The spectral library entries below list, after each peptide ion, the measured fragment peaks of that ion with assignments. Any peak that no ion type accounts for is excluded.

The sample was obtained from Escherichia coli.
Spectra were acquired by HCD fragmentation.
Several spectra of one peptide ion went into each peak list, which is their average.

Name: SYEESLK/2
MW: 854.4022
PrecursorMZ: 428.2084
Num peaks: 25
102.055 4 Imm-E
129.102 18 y1-18
130.086 12 y1-17
136.076 49 Imm-Y
147.113 24 y1
173.129 5 int. SL-28
199.072 2 int. ES-18
201.123 3 int. SL
217.082 2 int. ES
223.108 100 a2
231.098 4 int. EE-28
241.082 5 int. EE-18
251.103 4 b2
259.093 7 int. EE
260.197 11 y2
265.118 4 int. YE-28
293.114 4 int. YE
328.114 14 int. EES-18
346.125 10 int. EES
347.229 14 y3
458.261 5 y4-18
476.272 9 y4
587.305 10 y5-18
605.315 22 y5
768.376 3 y6
Match probability: 0.99

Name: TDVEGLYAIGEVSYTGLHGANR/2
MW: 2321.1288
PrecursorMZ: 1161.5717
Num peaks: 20
110.071 32 Imm-H
112.087 10 Imm-R-17
136.076 52 Imm-Y
175.119 70 y1
217.083 36 b2
417.220 28 y4
502.217 21 b5
615.300 17 b6
825.437 15 y8
988.505 14 y9
1075.523 40 y10
1076.542 21 y10 13C
1174.594 31 y11
1303.659 17 y12
1343.644 14 y13-17
1360.658 100 y13
1473.735 37 y14
1544.782 42 y15
1545.806 19 y15 13C
1707.842 32 y16
Match probability: 0.99